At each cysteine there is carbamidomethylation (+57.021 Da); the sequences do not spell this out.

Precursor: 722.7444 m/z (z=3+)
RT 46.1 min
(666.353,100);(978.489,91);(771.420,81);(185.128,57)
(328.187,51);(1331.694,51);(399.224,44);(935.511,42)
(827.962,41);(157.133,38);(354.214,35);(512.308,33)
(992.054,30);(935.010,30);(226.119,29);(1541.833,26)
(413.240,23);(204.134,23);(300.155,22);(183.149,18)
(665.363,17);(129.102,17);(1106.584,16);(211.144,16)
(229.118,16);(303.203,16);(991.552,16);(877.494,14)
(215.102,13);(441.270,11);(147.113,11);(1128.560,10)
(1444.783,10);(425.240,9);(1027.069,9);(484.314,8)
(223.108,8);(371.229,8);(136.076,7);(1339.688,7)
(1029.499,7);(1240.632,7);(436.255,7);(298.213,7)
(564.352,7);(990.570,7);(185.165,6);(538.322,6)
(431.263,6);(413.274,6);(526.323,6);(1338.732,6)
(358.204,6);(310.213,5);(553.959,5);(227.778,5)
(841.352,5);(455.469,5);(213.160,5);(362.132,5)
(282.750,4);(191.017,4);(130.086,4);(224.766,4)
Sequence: IAIDVLPLPQKPTDFSGAVGK
Match probability: 99%
Runners-up: none close
Theoretical neutral mass: 2165.2096 Da; Backbone bonds with an ion: 15 of 20; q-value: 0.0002; Precursor neutral mass: 2165.211 Da; Cleavage: one end was not made by the enzyme; Stretches of unproven order: P9-Q10, P12-D14, F15-S16, G17-A18
Assigned peaks: y_1-18 (129.102) | y_1-17 (130.086) | y_1 (147.113) | a_2 (157.133) | internal LP-28 (183.149) | b_2 (185.128) | internal VL-28 (185.165) | y_2 (204.134) | internal LP (211.144) | internal VL (213.160) | internal DV (215.102) | internal PQ (226.119) | internal ID (229.118) | b_3 (298.213) | internal AID (300.155) | y_3 (303.203) | internal VLP (310.213) | internal IDV (328.187) | internal PQK (354.214) | internal AIDV (399.224) | b_4 (413.240) | internal DVLP (425.240) | y_5 (431.263) | internal PLPQ (436.255) | internal IDVL (441.270) | a_5 (484.314) | b_5 (512.308) | internal PLPQK (564.352) | y_7 (665.363) | y_13^2 (666.353) | y_15^2 (771.420) | y_16^2 (827.962) | y_17^2 (877.494) | y_18^2 (935.010) | y_18^2 13C (935.511) | y_10 (978.489) | y_19^2 (991.552) | y_19^2 13C (992.054) | y_20^2 (1027.069) | y_11 (1106.584) | y_13 (1331.694) | y_14 (1444.783) | y_15 (1541.833)

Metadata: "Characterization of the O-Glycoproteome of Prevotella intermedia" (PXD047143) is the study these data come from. Organism: Prevotella intermedia ATCC 25611 = DSM 20706. Experimental condition: strain: ATCC 25611. The digestion used trypsin. Data were collected on Orbitrap Fusion Lumos.